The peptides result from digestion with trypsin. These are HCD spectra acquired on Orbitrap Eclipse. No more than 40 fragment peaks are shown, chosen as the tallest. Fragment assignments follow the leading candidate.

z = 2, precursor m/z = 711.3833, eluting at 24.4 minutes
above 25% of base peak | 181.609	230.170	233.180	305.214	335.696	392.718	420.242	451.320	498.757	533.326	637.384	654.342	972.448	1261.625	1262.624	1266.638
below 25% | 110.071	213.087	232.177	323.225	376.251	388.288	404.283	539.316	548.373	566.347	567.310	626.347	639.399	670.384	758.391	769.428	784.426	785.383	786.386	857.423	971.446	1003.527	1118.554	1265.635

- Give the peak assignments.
  451.320,y1 +K(+304.21)
566.347,y2 +D
637.384,y3 +A
420.242,b1 +(+304.21)-D
567.310,b2 +F
654.342,b3 +S
785.383,b4 +M
971.446,b6 +AD
539.316,a2
626.347,a3
305.214,whole tag
786.386,b4 M+1

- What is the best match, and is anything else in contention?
  (+304.21)-DFSMADK(+304.21) (firm)